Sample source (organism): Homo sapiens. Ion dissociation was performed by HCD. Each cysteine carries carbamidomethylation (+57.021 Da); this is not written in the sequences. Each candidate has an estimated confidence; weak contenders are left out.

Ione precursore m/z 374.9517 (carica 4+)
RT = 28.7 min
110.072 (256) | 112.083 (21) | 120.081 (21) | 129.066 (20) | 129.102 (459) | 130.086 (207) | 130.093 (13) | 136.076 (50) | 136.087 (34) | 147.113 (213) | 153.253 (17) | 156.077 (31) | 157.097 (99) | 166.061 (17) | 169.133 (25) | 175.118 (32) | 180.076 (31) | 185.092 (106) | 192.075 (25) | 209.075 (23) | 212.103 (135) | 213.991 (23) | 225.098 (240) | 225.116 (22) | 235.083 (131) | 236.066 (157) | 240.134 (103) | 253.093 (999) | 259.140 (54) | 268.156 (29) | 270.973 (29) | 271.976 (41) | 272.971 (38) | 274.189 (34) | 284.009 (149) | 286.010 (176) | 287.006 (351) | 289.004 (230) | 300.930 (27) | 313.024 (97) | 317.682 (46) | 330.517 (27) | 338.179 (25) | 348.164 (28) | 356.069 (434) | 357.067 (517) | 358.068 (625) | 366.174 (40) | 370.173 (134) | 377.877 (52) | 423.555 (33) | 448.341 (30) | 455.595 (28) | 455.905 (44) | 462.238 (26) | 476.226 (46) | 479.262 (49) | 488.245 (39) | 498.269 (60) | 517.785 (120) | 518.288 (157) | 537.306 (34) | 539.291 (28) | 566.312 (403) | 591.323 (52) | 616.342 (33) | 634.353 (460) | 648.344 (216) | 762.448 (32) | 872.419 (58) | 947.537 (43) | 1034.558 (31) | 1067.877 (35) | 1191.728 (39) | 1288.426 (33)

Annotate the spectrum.
147.11 = y1; 537.31 = y4; 634.35 = y5; 317.68 = y5(2+); 762.45 = y6; 947.54 = y8; 1034.56 = y9; 517.79 = y9(2+); 566.31 = y10(2+); 377.88 = y10(3+); 423.56 = y11(3+); 366.17 = b3; 129.10 = y1-H2O; 130.09 = y1-NH3; 348.16 = b3-H2O; 338.18 = a3; 370.17 = PSGQ internal; 498.27 = PSGQK internal; 110.07 = H immonium; 136.08 = Y immonium

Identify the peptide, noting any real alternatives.
IDHPSGQKPNYIK - 99%

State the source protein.
Protein SEC13 homolog (SEC13, P55735), residues 168 to 180.

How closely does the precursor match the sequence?
Compared with the calculated m/z (374.9519), the error amounts to -0.4 ppm.

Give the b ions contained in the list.
b3.